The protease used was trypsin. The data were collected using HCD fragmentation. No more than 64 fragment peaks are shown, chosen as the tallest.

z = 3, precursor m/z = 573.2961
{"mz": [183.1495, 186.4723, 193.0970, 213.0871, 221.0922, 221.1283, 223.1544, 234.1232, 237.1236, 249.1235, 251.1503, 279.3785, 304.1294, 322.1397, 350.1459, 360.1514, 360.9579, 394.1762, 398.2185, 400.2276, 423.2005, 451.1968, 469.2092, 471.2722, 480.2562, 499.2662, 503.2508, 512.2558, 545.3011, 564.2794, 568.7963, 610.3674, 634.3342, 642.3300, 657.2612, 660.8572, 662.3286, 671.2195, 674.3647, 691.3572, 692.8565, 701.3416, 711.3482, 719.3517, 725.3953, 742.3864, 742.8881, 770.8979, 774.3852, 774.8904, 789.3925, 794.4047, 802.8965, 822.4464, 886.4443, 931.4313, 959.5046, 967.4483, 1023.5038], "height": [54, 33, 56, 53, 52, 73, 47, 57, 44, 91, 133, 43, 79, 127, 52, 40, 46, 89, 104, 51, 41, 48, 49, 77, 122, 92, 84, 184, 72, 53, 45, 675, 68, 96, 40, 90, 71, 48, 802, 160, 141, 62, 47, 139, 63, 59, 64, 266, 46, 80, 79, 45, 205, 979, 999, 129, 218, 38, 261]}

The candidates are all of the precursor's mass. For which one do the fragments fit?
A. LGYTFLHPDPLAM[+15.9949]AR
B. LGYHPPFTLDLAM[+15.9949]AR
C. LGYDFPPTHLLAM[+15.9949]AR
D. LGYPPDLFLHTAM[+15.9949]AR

Candidate A: LGYTFLHPDPLAM[+15.9949]AR.

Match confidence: 0.99
Fragment matches: 886.4443 -> y8, 822.4464 -> y8-CH4SO, 674.3647 -> y6, 610.3674 -> y6-CH4SO, 770.8979 -> y14-CH4SO^2, 1023.5038 -> y9, 959.5046 -> y9-CH4SO, 802.8965 -> y14^2, 512.2558 -> y9^2, 692.8565 -> y12^2, 322.1397 -> int(GYT), 480.2562 -> y9-CH4SO^2, 398.2185 -> int(FLH), 642.3300 -> y11^2, 499.2662 -> int(TFLH), 660.8572 -> y12-CH4SO^2, 503.2508 -> y9-H2O^2, 774.8904 -> y13^2 iso1, 304.1294 -> int(GYT-H2O), 789.3925 -> y7, 742.8881 -> y13-CH4SO^2 iso1, 725.3953 -> y7-CH4SO, 742.3864 -> y13-CH4SO^2, 564.2794 -> b5-H2O, 350.1459 -> int(HPD), 400.2276 -> y4-CH4SO, 469.2092 -> int(GYTF), 774.3852 -> y13^2, 568.7963 -> y10^2